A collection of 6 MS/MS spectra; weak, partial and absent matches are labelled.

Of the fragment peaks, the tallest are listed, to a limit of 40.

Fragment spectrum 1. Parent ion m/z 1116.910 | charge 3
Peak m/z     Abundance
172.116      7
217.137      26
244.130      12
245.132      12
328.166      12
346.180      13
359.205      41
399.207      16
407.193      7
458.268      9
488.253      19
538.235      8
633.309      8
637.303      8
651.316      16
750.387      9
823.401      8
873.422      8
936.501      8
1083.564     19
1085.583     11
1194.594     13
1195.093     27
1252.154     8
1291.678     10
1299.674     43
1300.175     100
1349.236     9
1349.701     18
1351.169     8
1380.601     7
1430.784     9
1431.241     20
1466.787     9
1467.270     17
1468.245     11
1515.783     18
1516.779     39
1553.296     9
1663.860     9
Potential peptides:
#1 MITAAYVPLPTYHNLFPDSMTATQ[Deamidated]LLVPSR (0.40)
#2 MITAAYVPLPTYHN[Deamidated]LFPDSMTATQLLVPSR (0.35)
Too few site-determining ions to place the modification firmly.
Ions assigned (best match):
  359.205 y3+
  458.268 y4+
  1516.779 y14+
  1663.860 y15+
  1195.093 y21++
  1300.175 y23++
  1349.701 y24++
  1431.241 y25++
  245.132 b2+
  346.180 b3+
  488.253 b5+
  651.316 b6+
  750.387 b7+
  823.401 y15-H2O++
  328.166 b3-H2O+
  399.207 b4-H2O+
  633.309 b6-H2O+
  217.137 a2+
  244.130 int TAA
  407.193 int TAAY

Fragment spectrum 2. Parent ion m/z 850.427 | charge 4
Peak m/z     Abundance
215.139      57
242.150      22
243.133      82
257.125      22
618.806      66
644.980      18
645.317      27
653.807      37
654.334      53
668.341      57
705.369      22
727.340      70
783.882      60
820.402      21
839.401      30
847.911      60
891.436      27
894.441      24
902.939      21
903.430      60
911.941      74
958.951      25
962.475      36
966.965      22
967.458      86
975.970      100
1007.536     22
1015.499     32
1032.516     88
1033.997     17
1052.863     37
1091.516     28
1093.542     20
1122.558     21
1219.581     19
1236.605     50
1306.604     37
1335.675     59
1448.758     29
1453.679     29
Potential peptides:
#1 LELC[Carbamidomethyl]AVHALN[Deamidated]NVLQQQLFSQEAADEIC[Carbamidomethyl]KR (0.85)
#2 LELC[Carbamidomethyl]AVHALNN[Deamidated]VLQQQLFSQEAADEIC[Carbamidomethyl]KR (0.10)
Too few site-determining ions to place the modification firmly.
Theoretical neutral mass: 3397.6759 Da
From protein: Josephin-2 (JOSD2, Q8TAC2)
Ions assigned (best match):
  705.369 y5+
  820.402 y6+
  891.436 y7+
  962.475 y8+
  1091.516 y9+
  1219.581 y10+
  1306.604 y11+
  653.807 y11++
  1453.679 y12+
  727.340 y12++
  783.882 y13++
  847.911 y14++
  911.941 y15++
  975.970 y16++
  1032.516 y17++
  1052.863 y27+++
  243.133 b2+
  1007.536 b9+
  1122.558 b10+
  1236.605 b11+
  618.806 b11++
  1335.675 b12+
  668.341 b12++
  1448.758 b13+
  839.401 y14-NH3++
  902.939 y15-H2O++
  903.430 y15-NH3++
  966.965 y16-H2O++
  967.458 y16-NH3++
  215.139 a2+
  242.150 int LQ
  257.125 int QQ

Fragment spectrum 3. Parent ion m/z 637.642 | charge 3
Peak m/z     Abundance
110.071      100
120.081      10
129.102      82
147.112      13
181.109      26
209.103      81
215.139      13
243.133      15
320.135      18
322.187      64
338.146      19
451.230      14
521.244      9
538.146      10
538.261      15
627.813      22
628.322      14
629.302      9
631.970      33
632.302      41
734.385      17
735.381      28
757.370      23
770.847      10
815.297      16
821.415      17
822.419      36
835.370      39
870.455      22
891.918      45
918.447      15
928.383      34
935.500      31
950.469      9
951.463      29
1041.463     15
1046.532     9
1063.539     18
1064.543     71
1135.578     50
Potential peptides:
#1 KLEEEQIILEDQNC[Carbamidomethyl]K and a sodium ion in place of a proton (+21.982 Da), position not fixed by the fragments (0.90)
From protein: Myosin-9 (MYH9, P35579)
Ions assigned:
  147.112 y1+
  815.297 y6+
  928.383 y7+
  1041.463 y8+
  770.847 y12++
  835.370 y13++
  891.918 y14++
  757.370 b6+
  870.455 b7+
  129.102 y1-H2O+
  631.970 precursor-NH3+++
  632.302 precursor-NH3+++ isotope

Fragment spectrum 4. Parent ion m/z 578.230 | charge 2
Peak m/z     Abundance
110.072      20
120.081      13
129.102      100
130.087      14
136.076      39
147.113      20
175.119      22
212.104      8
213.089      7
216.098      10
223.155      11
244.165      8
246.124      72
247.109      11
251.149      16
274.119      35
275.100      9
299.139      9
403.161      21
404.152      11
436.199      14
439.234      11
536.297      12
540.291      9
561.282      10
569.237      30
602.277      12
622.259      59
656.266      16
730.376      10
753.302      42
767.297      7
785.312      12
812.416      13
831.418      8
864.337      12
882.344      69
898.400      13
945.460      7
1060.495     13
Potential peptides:
#1 QYE[Dehydrated]MGEC[Carbamidomethyl]TR (0.50)
Ions assigned:
  175.119 y1+
  436.199 y3+
  622.259 y5+
  753.302 y6+
  864.337 y7+
  403.161 b3+
  274.119 b2-H2O+
  275.100 b2-NH3+
  569.237 precursor-H2O++
  136.076 imm. Y

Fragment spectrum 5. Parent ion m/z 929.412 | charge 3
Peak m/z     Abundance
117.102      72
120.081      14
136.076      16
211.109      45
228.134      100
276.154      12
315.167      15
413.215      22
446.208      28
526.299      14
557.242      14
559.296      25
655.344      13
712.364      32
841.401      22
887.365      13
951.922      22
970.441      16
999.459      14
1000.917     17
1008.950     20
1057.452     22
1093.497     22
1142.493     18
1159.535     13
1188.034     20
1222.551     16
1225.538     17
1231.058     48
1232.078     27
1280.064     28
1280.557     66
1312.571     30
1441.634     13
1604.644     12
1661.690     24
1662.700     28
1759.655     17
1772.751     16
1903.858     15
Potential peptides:
#1 VQSGMGLILQGYESGS[Phospho]EEEGEIHEK (0.80)
#2 VQSGMGLILQGYES[Phospho]GSEEEGEIHEK (0.20)
Too few site-determining ions to place the modification firmly.
From protein: Serine/threonine-protein kinase PRP4 homolog (PRP4K, Q13523)
Ions assigned (best match):
  276.154 y2+
  413.215 y3+
  526.299 y4+
  655.344 y5+
  712.364 y6+
  841.401 y7+
  970.441 y8+
  1759.655 y15+
  1000.917 y17++
  1057.452 y18++
  1142.493 y20++
  1280.064 y23++
  228.134 b2+
  315.167 b3+
  1225.538 y11-H3PO4+
  1312.571 y12-H3PO4+
  1441.634 y13-H3PO4+
  1604.644 y14-H3PO4+
  1661.690 y15-H3PO4+
  951.922 y17-H3PO4++
  1093.497 y20-H3PO4++
  1231.058 y23-H3PO4++
  211.109 b2-NH3+
  136.076 imm. Y
  1280.557 y23++ isotope
  1662.700 y15-H3PO4+ isotope

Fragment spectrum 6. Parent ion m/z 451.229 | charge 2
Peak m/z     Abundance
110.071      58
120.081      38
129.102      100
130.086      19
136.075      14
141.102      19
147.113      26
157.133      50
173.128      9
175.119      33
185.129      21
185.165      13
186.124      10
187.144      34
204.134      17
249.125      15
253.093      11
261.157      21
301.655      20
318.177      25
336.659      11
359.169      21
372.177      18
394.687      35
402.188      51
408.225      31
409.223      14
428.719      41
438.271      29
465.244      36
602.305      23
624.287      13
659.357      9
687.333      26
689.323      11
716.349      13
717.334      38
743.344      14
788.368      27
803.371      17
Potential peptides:
#1 LADH[Carbamidomethyl]FGGK (0.70)
Ions assigned:
  147.113 y1+
  204.134 y2+
  261.157 y3+
  408.225 y4+
  602.305 y5+
  301.655 y5++
  717.334 y6+
  359.169 y6++
  788.368 y7+
  394.687 y7++
  185.129 b2+
  129.102 y1-H2O+
  130.086 y1-NH3+
  186.124 y2-H2O+
  157.133 a2+
  110.071 imm. H
  120.081 imm. F

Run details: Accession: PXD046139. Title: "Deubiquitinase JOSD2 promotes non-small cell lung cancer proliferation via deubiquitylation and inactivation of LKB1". Taxonomy: Homo sapiens. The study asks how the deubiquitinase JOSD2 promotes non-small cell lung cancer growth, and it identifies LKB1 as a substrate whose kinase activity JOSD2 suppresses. Sample details: material: cell lysate affinity pull-down. Cleaved with trypsin. Measured on Q Exactive Plus (HCD).